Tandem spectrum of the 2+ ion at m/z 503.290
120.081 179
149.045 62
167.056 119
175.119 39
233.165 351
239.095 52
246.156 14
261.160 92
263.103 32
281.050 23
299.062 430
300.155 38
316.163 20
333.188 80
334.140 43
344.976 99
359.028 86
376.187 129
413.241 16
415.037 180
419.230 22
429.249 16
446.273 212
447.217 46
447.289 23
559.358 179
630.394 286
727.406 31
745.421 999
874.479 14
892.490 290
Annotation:
y1 +R: 175.12
y2 +A: 246.16
y3 +S: 333.19
y4 +L: 446.27
y5 +I: 559.36
y6 +A: 630.39
y7 +D: 745.42
y8 +F: 892.49
b2 +LF: 261.16
b3 +D: 376.19
y3-NH3: 316.16
y4-NH3: 429.25
y7-H2O: 727.41
y8-H2O: 874.48
a2: 233.17
int(FD): 263.10
int(DAI): 300.16
int(FDA): 334.14
int(DAIL): 413.24
immonium F: 120.08
Candidate sequences:
* LFDAILSAR (confidence 0.99)
Calculated mass: 1004.5655 Da | Share of listed intensity explained: 73% | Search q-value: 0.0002 | Measured neutral mass: 1004.565 Da

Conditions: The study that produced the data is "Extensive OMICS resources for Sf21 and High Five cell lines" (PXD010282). Organisms in this study: Spodoptera frugiperda and Trichoplusia ni. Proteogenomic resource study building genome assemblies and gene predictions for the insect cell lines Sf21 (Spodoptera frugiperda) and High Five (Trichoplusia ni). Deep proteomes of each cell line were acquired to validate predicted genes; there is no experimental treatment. Recorded for this sample: strain: High Five; material: cells; extract: tryptic peptides, high pH reversed-phase prefractionated; method: MaxQuant Andromeda peak list, HCD FTMS. Peptides were produced with trypsin as the protease. Fragments with a clear isotope pattern were recalculated as singly charged ions.